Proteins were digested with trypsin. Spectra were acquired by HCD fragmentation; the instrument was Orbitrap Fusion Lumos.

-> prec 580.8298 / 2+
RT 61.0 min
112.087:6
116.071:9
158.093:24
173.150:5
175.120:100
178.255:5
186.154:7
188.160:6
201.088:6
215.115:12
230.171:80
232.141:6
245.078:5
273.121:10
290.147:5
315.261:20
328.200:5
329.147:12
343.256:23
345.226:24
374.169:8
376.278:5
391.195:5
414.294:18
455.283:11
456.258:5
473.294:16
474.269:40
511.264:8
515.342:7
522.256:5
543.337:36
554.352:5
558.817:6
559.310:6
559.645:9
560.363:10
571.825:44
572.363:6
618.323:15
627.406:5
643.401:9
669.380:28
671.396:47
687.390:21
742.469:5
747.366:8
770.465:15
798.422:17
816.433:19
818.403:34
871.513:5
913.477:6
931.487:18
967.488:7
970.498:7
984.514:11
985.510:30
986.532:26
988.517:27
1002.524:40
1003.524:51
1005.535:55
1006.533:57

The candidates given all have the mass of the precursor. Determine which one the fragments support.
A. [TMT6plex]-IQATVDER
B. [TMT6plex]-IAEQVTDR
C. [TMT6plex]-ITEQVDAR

B
Matches among the b and y ions: 6 for A, 13 for B and 4 for C.

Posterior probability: 0.99
Interpreted peaks: 175.12 (y_1) | 230.17 (tag ion) | 671.40 (b_4) | 571.83 (parent-18^2) | 543.34 (b_3) | 818.40 (y_7) | 986.53 (b_7) | 158.09 (y_1-17) | 343.26 (b_1) | 315.26 (a_1) | 414.29 (b_2) | 770.47 (b_5) | 618.32 (y_5) | 329.15 (int. AEQ) | 273.12 (y_2-17) | 643.40 (a_4) | 374.17 (y_3-17) | 747.37 (y_6) | 515.34 (a_3) | 112.09 (imm R-17) | 391.20 (y_3) | 871.51 (b_6) | 742.47 (a_5) | 290.15 (y_2)